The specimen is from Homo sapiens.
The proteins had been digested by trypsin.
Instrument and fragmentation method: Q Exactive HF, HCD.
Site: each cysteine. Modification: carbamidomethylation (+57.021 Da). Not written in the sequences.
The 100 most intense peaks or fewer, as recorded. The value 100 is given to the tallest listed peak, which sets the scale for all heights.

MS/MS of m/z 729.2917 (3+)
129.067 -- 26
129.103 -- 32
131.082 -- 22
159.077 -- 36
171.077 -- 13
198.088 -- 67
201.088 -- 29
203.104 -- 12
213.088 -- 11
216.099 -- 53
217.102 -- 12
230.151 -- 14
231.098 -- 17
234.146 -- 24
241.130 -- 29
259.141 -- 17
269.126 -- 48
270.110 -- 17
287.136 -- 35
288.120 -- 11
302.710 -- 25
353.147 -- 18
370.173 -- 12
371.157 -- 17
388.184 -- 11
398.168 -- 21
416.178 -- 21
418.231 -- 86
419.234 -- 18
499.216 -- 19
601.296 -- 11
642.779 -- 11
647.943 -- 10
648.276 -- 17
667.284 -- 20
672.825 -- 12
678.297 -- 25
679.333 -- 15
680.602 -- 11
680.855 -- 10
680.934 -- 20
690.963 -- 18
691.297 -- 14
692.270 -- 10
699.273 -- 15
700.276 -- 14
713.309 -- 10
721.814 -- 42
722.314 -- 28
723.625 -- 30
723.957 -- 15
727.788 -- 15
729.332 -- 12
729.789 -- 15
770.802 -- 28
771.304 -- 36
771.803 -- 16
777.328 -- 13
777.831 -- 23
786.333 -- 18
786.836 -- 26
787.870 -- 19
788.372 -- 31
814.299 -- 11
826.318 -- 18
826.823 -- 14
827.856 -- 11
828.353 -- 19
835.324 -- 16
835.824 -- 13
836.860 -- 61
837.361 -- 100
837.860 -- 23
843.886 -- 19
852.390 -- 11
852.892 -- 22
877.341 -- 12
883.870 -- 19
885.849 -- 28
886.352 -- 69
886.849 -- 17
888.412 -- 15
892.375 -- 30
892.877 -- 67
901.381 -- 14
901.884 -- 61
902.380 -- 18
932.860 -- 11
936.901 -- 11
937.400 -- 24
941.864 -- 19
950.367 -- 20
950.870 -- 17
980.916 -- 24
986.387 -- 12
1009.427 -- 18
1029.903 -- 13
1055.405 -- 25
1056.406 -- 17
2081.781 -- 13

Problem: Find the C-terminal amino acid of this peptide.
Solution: Lysine (K)

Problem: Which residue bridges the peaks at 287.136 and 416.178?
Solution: The distance between the peaks is 129.042, which fits the residue mass of glutamate (E), 129.043.

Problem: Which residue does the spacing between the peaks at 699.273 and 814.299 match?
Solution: The step is 115.026; aspartate (D) has residue mass 115.027 and matches it.

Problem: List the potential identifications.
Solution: AGSAETESATKAS(+79.97)TDNS(+79.97)PSSK
Reliability: good
Close rivals: AGSAETESATKAST(+79.97)DNS(+79.97)PSSK - speculative

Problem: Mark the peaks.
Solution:
ion	m/z
y2	234.15
y4	418.23
y6	699.27
y7	814.30
y14++	770.80
y15++	835.32
y16++	885.85
y17++	950.37
b2	129.07
b3	216.10
b4	287.14
b5	416.18
y1-H2O	129.10
y6-H3PO4	601.30
y10-H3PO4	1055.41
y12-H3PO4++	642.78
y13-H3PO4++	678.30
y14-H3PO4++	721.81
y15-H2O++	826.32
y16-H3PO4++	836.86
y16-NH3++	877.34
y17-H3PO4++	901.38
y17-NH3++	941.86
y18-H3PO4++	936.90
b3-H2O	198.09
b4-H2O	269.13
b5-H2O	398.17
b6-H2O	499.22
b9-H2O	786.33
a4	259.14
a5	388.18
int SAE-H2O	270.11
int SAE	288.12
b3 isotope	217.10
y4 isotope	419.23
y6 isotope	700.28
y14-H3PO4++ isotope	722.31
y14++ isotope	771.30
y14++ 2nd isotope	771.80
y15-H2O++ isotope	826.82
y15++ isotope	835.82
y16-H3PO4++ isotope	837.36
y16-H3PO4++ 2nd isotope	837.86
y18-H3PO4++ isotope	937.40
y17++ isotope	950.87
y10-H3PO4 isotope	1056.41

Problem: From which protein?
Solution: Neuromodulin (GAP43, P17677), residues 135 to 155.

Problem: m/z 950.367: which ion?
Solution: The peak at m/z 950.367 comes from y17++, that is, the last 17 residues (ETESATKASTDNSPSSK), charge 2+.